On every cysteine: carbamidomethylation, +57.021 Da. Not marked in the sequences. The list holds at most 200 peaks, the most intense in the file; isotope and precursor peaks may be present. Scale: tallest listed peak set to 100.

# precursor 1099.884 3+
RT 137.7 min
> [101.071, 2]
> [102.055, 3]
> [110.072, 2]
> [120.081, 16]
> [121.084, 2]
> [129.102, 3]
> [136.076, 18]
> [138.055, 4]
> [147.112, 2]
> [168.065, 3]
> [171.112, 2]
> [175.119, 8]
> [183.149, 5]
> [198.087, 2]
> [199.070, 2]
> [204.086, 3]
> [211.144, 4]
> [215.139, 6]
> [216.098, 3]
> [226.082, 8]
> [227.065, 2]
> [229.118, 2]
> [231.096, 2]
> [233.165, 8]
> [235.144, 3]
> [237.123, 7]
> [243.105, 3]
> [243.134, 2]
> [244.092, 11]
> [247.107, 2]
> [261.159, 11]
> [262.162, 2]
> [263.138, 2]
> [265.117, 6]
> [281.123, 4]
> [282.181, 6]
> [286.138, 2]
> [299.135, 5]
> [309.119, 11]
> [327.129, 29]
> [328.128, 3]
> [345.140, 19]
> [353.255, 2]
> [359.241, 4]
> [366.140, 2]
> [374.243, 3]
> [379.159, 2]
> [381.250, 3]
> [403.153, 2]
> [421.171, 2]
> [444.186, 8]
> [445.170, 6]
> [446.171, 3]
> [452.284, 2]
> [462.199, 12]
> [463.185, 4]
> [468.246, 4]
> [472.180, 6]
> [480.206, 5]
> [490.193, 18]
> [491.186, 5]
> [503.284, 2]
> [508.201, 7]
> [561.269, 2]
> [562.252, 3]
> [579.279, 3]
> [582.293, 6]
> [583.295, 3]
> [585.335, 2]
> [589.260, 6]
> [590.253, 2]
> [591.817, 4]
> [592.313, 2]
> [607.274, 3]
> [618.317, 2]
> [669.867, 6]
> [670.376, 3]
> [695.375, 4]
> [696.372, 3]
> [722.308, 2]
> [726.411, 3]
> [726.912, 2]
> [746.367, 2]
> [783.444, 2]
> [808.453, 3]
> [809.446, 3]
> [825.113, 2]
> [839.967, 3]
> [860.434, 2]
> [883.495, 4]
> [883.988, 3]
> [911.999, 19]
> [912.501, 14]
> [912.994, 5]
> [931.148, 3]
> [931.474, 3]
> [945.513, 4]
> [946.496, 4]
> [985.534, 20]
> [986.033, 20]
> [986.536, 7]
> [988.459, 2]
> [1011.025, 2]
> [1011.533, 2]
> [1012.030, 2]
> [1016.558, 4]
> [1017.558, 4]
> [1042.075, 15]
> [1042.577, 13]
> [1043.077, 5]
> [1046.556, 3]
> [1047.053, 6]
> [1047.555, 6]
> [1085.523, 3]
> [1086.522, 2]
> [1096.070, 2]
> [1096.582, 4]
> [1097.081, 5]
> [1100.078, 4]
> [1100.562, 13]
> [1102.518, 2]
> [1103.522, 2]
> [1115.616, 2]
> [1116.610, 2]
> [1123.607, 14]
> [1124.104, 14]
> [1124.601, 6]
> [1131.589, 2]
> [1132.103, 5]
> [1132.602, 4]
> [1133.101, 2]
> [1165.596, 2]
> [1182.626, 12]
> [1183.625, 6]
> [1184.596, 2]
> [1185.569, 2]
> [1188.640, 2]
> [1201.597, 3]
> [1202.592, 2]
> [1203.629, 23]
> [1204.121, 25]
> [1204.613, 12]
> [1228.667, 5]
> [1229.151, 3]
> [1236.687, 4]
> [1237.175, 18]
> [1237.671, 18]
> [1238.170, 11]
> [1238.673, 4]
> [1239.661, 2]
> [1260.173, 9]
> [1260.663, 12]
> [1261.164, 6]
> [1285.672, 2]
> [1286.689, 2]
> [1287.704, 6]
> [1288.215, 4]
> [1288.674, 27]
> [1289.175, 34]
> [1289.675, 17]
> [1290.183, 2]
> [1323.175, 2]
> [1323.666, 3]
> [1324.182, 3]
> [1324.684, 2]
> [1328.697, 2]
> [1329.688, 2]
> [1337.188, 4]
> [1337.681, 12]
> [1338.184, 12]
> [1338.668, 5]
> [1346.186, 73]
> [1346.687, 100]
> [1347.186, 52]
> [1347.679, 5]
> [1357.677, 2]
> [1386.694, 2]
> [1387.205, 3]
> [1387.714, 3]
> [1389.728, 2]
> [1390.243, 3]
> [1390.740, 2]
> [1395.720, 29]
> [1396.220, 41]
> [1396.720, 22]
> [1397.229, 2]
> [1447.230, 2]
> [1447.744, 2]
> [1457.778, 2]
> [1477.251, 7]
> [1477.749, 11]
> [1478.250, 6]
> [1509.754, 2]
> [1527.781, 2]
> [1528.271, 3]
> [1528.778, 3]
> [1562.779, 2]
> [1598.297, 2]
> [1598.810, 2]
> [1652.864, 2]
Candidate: ENTYVN[+0.9840]GLCYLFGSNLLRPPQQFPEALR (99%)
Elemental formula: C149H225N39O44S; Calculated monoisotopic mass: 3296.6288 Da; Share of listed intensity explained: 70%; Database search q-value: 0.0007; Measured neutral mass: 3296.630 Da
Fragment matches:
101.071 → immonium Q
102.055 → a_1
120.081 → immonium F
121.084 → immonium F iso1
136.076 → immonium Y
171.112 → internal-GL
175.119 → y_1
216.098 → a_2
226.082 → b_2-18
227.065 → b_2-17
233.165 → internal-LF-28
235.144 → internal-YV-28
237.123 → internal-TY-28
244.092 → b_2
247.107 → internal-TY-18
261.159 → internal-LF
262.162 → internal-LF iso1
263.138 → internal-YV
265.117 → internal-TY
286.138 → internal-N[+0.9840]GL
327.129 → b_3-18
345.140 → b_3
359.241 → y_3
379.159 → internal-NTY
446.171 → internal-N[+0.9840]GLC
480.206 → a_4
490.193 → b_4-18
508.201 → b_4
579.279 → a_5
585.335 → y_5
589.260 → b_5-18
590.253 → b_5-17
591.817 → y_10^2
592.313 → y_10^2 iso1
607.274 → b_5
669.867 → y_11^2
726.411 → y_12^2
726.912 → y_12^2 iso1
839.967 → y_14^2
883.495 → y_15^2
911.999 → y_16^2
912.501 → y_16^2 iso1
985.534 → y_17^2
986.033 → y_17^2 iso1
986.536 → y_17^2 iso2
1042.075 → y_18^2
1042.577 → y_18^2 iso1
1043.077 → y_18^2 iso2
1123.607 → y_19^2
1124.104 → y_19^2 iso1
1124.601 → y_19^2 iso2
1165.596 → y_10-17
1182.626 → y_10
1183.625 → y_10 iso1
1203.629 → y_20^2
1204.121 → y_20^2 iso1
1204.613 → y_20^2 iso2
1260.173 → y_21^2
1260.663 → y_21^2 iso1
1261.164 → y_21^2 iso2
1288.674 → y_22^2
1289.175 → y_22^2 iso1
1289.675 → y_22^2 iso2
1290.183 → y_22^2 iso3
1337.188 → y_23-18^2
1337.681 → y_23-17^2
1338.184 → y_23-17^2 iso1
1346.186 → y_23^2
1346.687 → y_23^2 iso1
1347.186 → y_23^2 iso2
1347.679 → y_23^2 iso3
1387.205 → y_24-17^2
1387.714 → y_24-17^2 iso1
1395.720 → y_24^2
1396.220 → y_24^2 iso1
1396.720 → y_24^2 iso2
1397.229 → y_24^2 iso3
1477.251 → y_25^2
1477.749 → y_25^2 iso1
1478.250 → y_25^2 iso2
1527.781 → y_26^2
1528.271 → y_26^2 iso1
1528.778 → y_26^2 iso2

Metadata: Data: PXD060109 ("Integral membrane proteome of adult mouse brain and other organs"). The material is from Mus musculus. Conditions of this sample: genotype: wild type; material: spleen; extract: integral membrane fraction (carbonate-extracted); time: adult. Digested with trypsin.